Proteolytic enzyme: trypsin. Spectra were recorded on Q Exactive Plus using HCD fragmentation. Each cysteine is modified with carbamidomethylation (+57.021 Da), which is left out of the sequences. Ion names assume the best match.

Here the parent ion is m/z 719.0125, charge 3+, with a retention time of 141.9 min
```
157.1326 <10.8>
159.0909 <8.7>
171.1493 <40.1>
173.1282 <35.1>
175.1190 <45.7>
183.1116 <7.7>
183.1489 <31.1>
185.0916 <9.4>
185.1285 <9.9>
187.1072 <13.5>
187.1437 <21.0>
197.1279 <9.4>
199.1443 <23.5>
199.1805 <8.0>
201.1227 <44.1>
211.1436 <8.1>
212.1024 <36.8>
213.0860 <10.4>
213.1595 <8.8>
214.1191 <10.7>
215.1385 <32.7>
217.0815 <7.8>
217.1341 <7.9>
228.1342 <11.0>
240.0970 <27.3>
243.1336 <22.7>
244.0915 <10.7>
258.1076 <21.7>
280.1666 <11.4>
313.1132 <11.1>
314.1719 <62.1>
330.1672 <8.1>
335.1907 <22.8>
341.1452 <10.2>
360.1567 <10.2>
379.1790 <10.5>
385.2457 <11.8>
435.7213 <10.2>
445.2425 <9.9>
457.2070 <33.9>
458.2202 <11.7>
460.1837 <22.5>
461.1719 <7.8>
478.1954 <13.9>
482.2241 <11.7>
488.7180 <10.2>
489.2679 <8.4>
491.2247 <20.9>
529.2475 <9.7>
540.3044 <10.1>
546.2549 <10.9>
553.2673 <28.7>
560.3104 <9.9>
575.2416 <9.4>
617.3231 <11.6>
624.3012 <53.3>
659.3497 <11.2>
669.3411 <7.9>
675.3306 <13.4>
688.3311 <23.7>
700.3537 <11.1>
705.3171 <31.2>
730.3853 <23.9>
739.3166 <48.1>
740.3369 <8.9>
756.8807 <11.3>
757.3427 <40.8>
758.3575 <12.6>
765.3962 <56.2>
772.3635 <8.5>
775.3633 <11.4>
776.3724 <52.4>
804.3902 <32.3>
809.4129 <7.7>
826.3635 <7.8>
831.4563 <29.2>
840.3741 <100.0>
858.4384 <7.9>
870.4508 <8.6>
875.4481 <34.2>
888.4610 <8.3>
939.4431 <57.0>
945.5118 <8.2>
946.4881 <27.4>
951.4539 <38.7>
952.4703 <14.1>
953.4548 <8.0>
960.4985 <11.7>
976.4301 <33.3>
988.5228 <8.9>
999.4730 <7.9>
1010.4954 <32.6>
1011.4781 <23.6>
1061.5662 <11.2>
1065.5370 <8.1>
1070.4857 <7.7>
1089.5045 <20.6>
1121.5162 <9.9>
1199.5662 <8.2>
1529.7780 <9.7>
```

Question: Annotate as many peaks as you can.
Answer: 335.1907 is y3, 482.2241 is y4, 553.2673 is y5, 624.3012 is y6, 739.3166 is y7, 840.3741 is y8, 939.4431 is y9, 1010.4954 is y10, 244.0915 is b2, 478.1954 is b4, 575.2416 is b5, 688.3311 is b6, 775.3633 is b7, 888.4610 is b8, 489.2679 is y5-CH4SO, 675.3306 is y7-CH4SO, 776.3724 is y8-CH4SO, 875.4481 is y9-CH4SO, 946.4881 is y10-CH4SO, 1121.5162 is y11-NH3, 313.1132 is b3-H2O, 460.1837 is b4-H2O, 461.1719 is b4-NH3, 757.3427 is b7-H2O, 870.4508 is b8-H2O, 999.4730 is b9-H2O, 1199.5662 is b11-NH3, 258.1076 is int DAA, 330.1672 is int SLE, 445.2425 is int SFPI, 458.2202 is int SLEQ, 540.3044 is int PISLE

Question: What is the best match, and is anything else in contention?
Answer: QDSFPISLEQAVTDAAM(ox)TSK
Conf.: 0.99
Other candidates: none found

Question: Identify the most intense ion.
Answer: At m/z 840.3741: y8, corresponding to the last 8 residues (TDAAMTSK), charge 1+.

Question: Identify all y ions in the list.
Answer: y3, y4, y5, y6, y7, y8, y9 and y10.